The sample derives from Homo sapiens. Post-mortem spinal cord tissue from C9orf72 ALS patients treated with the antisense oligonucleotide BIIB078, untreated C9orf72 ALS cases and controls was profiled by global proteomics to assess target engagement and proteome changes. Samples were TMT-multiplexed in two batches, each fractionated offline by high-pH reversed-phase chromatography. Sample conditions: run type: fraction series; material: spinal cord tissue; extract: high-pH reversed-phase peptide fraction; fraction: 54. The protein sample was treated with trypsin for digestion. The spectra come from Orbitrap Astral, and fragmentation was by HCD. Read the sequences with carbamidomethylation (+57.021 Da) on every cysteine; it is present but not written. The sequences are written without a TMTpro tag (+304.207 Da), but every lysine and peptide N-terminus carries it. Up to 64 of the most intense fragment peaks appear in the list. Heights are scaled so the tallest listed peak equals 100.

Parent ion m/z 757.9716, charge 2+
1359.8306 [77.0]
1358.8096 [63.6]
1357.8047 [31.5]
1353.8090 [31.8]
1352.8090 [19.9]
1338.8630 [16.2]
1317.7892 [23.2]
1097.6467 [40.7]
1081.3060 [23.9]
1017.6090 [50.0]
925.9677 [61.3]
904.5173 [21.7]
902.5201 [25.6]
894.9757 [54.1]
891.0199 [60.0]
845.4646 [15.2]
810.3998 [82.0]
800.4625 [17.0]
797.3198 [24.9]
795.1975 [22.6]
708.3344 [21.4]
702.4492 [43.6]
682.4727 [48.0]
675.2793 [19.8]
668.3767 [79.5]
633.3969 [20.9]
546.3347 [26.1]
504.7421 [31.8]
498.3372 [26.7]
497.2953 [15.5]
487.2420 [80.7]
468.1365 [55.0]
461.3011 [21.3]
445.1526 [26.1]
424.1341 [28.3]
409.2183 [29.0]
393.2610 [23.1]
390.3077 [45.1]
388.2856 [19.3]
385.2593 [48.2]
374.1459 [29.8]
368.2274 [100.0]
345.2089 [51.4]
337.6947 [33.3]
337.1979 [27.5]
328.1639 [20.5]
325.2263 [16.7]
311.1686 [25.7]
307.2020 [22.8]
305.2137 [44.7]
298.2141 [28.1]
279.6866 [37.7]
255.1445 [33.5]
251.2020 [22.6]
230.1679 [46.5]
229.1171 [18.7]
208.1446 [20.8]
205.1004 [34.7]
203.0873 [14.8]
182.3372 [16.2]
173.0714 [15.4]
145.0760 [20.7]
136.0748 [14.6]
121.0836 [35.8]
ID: LIGNMALLPIR
Conf.: 99%
Modifications: only the fixed ones
Theoretical neutral mass: 1513.9339 Da
Mass error: -3.5 ppm
Matched intensity: 21%
Backbone bonds with an ion: 6 of 10
Organism: Homo sapiens
Neutral mass: 1513.929 Da
Stretches of unproven order: I2-N4, P9-R11
Annotated peaks: 368.2274 (y3-NH3), 1017.6090 (b7), 385.2593 (y3), 682.4727 (y6), 390.3077 (a1), 305.2137 (intact tag), 702.4492 (b4), 1097.6467 (y10), 498.3372 (y4), 904.5173 (b6)